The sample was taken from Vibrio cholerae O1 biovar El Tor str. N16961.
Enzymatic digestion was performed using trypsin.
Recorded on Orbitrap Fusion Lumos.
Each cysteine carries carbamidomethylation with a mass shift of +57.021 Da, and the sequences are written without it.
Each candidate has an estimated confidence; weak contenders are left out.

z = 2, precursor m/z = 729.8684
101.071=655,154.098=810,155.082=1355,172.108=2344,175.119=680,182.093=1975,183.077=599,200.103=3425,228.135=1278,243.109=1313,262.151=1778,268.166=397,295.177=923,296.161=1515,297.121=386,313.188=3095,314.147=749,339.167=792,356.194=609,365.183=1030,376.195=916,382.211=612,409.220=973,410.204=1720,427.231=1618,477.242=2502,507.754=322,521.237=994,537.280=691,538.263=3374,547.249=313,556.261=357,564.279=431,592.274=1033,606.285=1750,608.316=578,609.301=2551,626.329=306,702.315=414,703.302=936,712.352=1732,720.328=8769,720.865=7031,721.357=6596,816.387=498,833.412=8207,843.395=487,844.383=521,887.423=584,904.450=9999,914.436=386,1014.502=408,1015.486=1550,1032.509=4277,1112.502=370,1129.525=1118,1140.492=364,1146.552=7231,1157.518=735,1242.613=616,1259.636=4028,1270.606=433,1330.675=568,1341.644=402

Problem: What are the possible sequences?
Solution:
1) QALNQAINETNSR 99%

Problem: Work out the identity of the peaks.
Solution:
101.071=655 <a_1>,154.098=810 <none>,155.082=1355 <none>,172.108=2344 <a_2>,175.119=680 <y_1>,182.093=1975 <b_2-H2O>,183.077=599 <b_2-NH3>,200.103=3425 <b_2>,228.135=1278 <internal-LN>,243.109=1313 <internal-NQ>,262.151=1778 <y_2>,268.166=397 <none>,295.177=923 <b_3-H2O>,296.161=1515 <b_3-NH3>,297.121=386 <none>,313.188=3095 <b_3>,314.147=749 <internal-NQA>,339.167=792 <none>,356.194=609 <internal-LNQ>,365.183=1030 <none>,376.195=916 <y_3>,382.211=612 <none>,409.220=973 <b_4-H2O>,410.204=1720 <b_4-NH3>,427.231=1618 <b_4>,477.242=2502 <y_4>,507.754=322 <y_9-H2O++>,521.237=994 <none>,537.280=691 <b_5-H2O>,538.263=3374 <b_5-NH3>,547.249=313 <none>,556.261=357 <none>,564.279=431 <none>,592.274=1033 <none>,606.285=1750 <y_5>,608.316=578 <b_6-H2O>,609.301=2551 <b_6-NH3>,626.329=306 <b_6>,702.315=414 <y_6-H2O>,703.302=936 <y_6-NH3>,712.352=1732 <none>,720.328=8769 <y_6>,720.865=7031 <parent-H2O++>,721.357=6596 <parent-NH3++>,816.387=498 <y_7-NH3>,833.412=8207 <y_7>,843.395=487 <none>,844.383=521 <none>,887.423=584 <y_8-NH3>,904.450=9999 <y_8>,914.436=386 <none>,1014.502=408 <y_9-H2O>,1015.486=1550 <y_9-NH3>,1032.509=4277 <y_9>,1112.502=370 <none>,1129.525=1118 <y_10-NH3>,1140.492=364 <none>,1146.552=7231 <y_10>,1157.518=735 <none>,1242.613=616 <y_11-NH3>,1259.636=4028 <y_11>,1270.606=433 <none>,1330.675=568 <y_12>,1341.644=402 <none>